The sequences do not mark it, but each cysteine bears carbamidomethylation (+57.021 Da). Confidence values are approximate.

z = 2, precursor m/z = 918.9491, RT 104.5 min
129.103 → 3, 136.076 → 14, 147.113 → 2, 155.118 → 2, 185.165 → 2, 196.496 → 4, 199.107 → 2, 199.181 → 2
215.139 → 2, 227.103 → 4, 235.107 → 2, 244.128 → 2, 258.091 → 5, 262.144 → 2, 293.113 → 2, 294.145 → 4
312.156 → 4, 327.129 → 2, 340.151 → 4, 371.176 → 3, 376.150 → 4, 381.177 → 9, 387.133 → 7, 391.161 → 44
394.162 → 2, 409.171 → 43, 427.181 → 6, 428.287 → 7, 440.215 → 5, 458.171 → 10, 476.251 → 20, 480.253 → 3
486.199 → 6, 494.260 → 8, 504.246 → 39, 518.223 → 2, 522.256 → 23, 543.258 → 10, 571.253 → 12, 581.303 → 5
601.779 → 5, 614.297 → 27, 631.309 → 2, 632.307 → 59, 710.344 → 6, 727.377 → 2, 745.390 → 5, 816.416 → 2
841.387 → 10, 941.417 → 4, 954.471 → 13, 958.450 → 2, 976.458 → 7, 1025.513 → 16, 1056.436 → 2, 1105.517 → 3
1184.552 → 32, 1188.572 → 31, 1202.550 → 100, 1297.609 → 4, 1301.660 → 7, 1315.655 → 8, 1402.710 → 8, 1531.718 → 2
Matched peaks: 480.253 -> y(4), 581.303 -> y(5) +T, 710.344 -> y(6) +E, 841.387 -> y(7) +M, 954.471 -> y(8) +L, 1025.513 -> y(9) +A, 1188.572 -> y(10) +Y, 1301.660 -> y(11) +L, 1402.710 -> y(12) +T, 1531.718 -> y(13) +E, 504.246 -> y(9)-H2O++, 518.223 -> b(5)-H2O, 631.309 -> b(6)-H2O, 376.150 -> YET-H2O internal, 394.162 -> YET internal, 136.076 -> imm. Y
Match: AAYETLYALMETAFSR
Est. probability: 0.99
Modifications: none
Formula: C83H125N19O26S
Calculated monoisotopic mass: 1835.8764 Da
Mass error: +4.0 ppm
Explained intensity: 24%
Bonds covered: 10 of 15
Protein match: TATA-binding protein interacting (TIP20) domain-containing protein (SMACR_07972, A0A8S8ZMD9)
Species: Sordaria macrospora
Measured neutral mass: 1835.884 Da
Stretches of unproven order: A1-Y3, A13-R16

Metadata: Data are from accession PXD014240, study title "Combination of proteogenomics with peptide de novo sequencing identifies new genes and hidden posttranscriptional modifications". The sample comes from Sordaria macrospora. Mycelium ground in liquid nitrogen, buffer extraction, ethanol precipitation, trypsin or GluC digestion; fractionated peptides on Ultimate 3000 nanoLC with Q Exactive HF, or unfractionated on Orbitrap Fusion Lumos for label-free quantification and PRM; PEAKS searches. Conditions of this sample: strain: R19027 (wild type); genotype: wild type; genome: PRJNA391581; material: mycelium; time: 7 days; medium: BMM liquid medium; method: trypsin digestion, pH 8. Enzyme used for proteolysis: trypsin.